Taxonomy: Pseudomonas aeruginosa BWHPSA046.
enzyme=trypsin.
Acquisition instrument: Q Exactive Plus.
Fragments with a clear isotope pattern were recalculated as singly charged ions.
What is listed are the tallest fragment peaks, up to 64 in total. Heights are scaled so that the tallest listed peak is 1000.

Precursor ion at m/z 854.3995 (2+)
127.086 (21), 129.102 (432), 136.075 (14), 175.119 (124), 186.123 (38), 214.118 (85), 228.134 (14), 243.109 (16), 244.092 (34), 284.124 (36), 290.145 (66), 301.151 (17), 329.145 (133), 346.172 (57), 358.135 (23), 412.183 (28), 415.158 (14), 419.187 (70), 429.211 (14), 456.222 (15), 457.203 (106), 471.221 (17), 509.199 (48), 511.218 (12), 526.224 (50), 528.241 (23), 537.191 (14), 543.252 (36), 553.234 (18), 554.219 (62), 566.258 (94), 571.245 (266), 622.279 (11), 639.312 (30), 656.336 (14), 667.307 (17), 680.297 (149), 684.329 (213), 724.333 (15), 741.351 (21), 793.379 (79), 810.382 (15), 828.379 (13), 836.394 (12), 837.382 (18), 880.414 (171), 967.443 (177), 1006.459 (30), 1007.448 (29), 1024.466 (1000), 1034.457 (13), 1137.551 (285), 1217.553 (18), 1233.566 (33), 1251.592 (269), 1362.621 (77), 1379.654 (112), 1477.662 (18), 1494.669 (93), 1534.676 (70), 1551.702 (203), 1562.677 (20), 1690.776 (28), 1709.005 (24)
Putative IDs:
1) [Carbamidomethyl]-VGDQNLGSSLNFEDR (0.60)
2) another sequence or form (0.40)
Peak assignments: 1024.466 y9+ | 129.102 a1+ | 1137.551 y10+ | 1251.592 y11+ | 571.245 b5+ | 684.329 b6+ | 1551.702 y14+ | 967.443 y8+ | 880.414 y7+ | 680.297 y5+ | 329.145 b3+ | 175.119 y1+ | 1379.654 y12+ | 457.203 b4+ | 566.258 y4+ | 1494.669 y13+ | 214.118 b2+ | 793.379 y6+ | 1362.621 y12-NH3+ | 1534.676 y14-NH3+ | 419.187 y3+ | 290.145 y2+ | 554.219 b5-NH3+ | 186.123 a2+ | 543.252 a5+ | 244.092 int. DQ | 1006.459 y9-H2O+ | 1007.448 y9-NH3+ | 358.135 int. DQN | 741.351 b7+ | 553.234 b5-H2O+ | 1477.662 y13-NH3+ | 301.151 a3+ | 667.307 b6-NH3+ | 471.221 int. DQNL | 243.109 int. QN | 429.211 a4+ | 415.158 int. GDQN | 656.336 a6+ | 228.134 int. NL | 828.379 b8+